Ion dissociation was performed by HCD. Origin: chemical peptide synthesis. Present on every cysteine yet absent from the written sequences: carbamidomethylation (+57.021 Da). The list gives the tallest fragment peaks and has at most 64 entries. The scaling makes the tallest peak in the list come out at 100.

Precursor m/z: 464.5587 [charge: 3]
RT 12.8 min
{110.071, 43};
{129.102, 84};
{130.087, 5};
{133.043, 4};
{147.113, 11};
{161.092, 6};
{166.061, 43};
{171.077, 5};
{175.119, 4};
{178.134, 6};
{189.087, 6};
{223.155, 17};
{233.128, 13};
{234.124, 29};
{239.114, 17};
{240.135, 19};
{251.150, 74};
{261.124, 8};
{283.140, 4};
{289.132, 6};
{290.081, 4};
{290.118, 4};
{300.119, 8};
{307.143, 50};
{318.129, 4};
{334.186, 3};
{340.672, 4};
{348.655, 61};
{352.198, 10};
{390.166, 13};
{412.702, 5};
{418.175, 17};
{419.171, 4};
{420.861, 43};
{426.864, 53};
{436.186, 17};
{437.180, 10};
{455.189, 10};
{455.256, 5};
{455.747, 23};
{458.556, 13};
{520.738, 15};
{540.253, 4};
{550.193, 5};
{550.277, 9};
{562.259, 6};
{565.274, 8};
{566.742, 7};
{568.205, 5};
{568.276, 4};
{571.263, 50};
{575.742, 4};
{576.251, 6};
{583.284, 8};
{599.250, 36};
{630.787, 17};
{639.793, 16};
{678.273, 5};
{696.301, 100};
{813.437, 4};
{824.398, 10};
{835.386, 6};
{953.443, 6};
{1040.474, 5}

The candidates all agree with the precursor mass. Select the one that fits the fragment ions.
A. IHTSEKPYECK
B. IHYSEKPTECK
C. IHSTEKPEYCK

A
Matched b and y fragment ions: 16 for A, 6 for B and 12 for C.

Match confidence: confident
Peaks accounted for:
| m/z | ion |
|---|---|
| 110.071 | immonium H |
| 129.102 | y_1-H2O |
| 130.087 | y_1-NH3 |
| 133.043 | immonium C(cam) |
| 147.113 | y_1 |
| 161.092 | TS-CO internal |
| 171.077 | TS-H2O internal |
| 189.087 | TS internal |
| 223.155 | a_2 |
| 233.128 | PY-CO internal |
| 239.114 | HT internal |
| 251.150 | b_2 |
| 261.124 | PY internal |
| 289.132 | y_2-H2O |
| 290.081 | EC internal |
| 290.118 | y_2-NH3 |
| 300.119 | TSE-H2O internal |
| 307.143 | y_2 |
| 318.129 | TSE internal |
| 334.186 | b_3-H2O |
| 348.655 | y_5^2 |
| 352.198 | b_3 |
| 390.166 | PYE internal |
| 412.702 | y_6^2 |
| 418.175 | y_3-H2O |
| 426.864 | y_10^3 |
| 436.186 | y_3 |
| 455.189 | HTSE internal |
| 458.556 | precursor-H2O^3 |
| 520.738 | y_8^2 |
| 550.193 | PYEC internal |
| 562.259 | y_9-H2O^2 |
| 568.276 | b_5 |
| 571.263 | y_9^2 |
| 599.250 | y_4 |
| 630.787 | y_10-H2O^2 |
| 639.793 | y_10^2 |
| 696.301 | y_5 |
| 824.398 | y_6 |
| 953.443 | y_7 |
| 1040.474 | y_8 |